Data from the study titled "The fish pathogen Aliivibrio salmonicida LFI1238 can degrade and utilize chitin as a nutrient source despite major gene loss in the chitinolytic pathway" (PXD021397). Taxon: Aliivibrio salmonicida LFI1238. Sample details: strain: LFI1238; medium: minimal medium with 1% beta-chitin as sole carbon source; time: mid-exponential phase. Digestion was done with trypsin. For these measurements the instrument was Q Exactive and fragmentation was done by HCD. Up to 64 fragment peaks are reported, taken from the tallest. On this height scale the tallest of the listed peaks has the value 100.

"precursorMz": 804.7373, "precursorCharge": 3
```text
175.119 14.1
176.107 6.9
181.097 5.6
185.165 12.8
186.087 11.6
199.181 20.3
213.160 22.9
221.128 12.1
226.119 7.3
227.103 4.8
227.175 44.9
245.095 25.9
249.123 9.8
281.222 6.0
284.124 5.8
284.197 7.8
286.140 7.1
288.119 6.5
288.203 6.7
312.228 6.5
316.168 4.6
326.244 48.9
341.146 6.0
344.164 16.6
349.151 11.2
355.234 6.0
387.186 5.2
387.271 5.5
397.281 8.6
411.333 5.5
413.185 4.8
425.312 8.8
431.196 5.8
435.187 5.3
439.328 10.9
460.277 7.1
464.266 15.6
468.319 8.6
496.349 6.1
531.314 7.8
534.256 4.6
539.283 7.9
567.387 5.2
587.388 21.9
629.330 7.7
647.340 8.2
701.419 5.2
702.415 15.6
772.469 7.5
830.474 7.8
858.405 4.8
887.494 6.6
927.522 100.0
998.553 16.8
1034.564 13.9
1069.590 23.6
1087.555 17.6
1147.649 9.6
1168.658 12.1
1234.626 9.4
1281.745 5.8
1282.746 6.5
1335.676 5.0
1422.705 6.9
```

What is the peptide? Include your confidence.
FTGEVLPM[+15.9949]VSTFC[+57.0215]PQDSIVLR
Match confidence: confident
Competing matches: none

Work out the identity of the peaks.
y1 (175.119) | y2 (288.203) | y3 (387.271) | y5 (587.388) | y6 (702.415) | y7 (830.474) | y8 (927.522) | y8 2+ (464.266) | y9 (1087.555) | y10 (1234.626) | y11 (1335.676) | y12 (1422.705) | b2 (249.123) | b4 (435.187) | b5 (534.256) | b6 (647.340) | b6-H2O (629.330) | a2 (221.128) | int(GEV) (286.140) | int(TGE) (288.119) | int(PQD) (341.146) | int(PM[+15.9949]V) (344.164) | int(TGEV) (387.186) | int(PM[+15.9949]VS) (431.196)
Likely also present: ILVLVAAPEGIAALEK (2+), giving b2 (227.175) | b3 (326.244) | b4 (439.328) | y4 (460.277) | y5 (531.314) | y7 (701.419) | y10 (998.553) | y11 (1069.590) | y12 (1168.658) | y13 (1281.745)